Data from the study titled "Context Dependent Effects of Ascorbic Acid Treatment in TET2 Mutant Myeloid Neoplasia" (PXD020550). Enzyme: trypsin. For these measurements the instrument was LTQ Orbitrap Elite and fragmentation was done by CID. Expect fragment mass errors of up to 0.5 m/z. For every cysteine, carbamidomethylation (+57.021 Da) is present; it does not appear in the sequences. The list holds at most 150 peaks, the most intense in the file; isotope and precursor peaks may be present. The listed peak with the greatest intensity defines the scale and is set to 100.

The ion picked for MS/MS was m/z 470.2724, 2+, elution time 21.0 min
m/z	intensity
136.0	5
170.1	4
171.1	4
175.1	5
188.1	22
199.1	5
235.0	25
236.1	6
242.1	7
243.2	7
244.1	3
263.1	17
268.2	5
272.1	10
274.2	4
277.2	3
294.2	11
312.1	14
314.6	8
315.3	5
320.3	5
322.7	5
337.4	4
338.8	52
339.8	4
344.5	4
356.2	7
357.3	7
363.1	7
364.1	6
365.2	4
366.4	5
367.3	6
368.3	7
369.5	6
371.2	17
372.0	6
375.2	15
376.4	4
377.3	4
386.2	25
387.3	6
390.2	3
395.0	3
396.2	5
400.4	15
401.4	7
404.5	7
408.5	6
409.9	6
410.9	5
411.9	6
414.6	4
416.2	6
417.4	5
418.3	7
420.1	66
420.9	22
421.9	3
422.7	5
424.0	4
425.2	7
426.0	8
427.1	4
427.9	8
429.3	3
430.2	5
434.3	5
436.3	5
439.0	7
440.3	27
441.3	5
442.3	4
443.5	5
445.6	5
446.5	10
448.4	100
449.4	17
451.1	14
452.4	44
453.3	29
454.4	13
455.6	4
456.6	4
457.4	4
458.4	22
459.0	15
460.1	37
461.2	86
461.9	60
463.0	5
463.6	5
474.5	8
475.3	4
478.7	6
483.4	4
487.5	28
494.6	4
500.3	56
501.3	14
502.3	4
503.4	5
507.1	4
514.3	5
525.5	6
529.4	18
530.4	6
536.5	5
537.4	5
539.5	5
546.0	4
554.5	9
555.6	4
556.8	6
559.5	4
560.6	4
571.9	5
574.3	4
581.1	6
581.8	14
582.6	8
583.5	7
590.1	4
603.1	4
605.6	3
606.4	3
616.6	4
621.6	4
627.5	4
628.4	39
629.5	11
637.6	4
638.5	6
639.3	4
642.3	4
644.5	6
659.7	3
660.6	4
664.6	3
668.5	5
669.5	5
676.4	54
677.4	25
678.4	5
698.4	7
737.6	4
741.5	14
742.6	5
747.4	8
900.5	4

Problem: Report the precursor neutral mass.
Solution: From (m/z − 1.00728) × 2 we get 938.530 Da.

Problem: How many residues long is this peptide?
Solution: 8 residues in total.

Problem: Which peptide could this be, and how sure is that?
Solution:
1. TPLKNPNR [99%]

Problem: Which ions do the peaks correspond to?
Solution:
175.1: y_1
199.1: b_2
272.1: y_2-NH3
294.2: b_3-H2O
312.1: b_3
371.2: y_6++
386.2: y_3
387.3: y_3 iso1
420.1: y_7++
440.3: b_4
441.3: b_4 iso1
461.2: parent-H2O++
500.3: y_4
501.3: y_4 iso1
554.5: b_5
555.6: b_5 iso1
628.4: y_5
629.5: y_5 iso1
741.5: y_6
742.6: y_6 iso1

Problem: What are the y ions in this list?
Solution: y1, y3, y4, y5, y6 and y7.

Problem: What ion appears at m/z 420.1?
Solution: For m/z 420.1, the assignment is y_7++: the last 7 residues (PLKNPNR), charge 2+.

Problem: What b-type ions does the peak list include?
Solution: b2, b3, b4 and b5.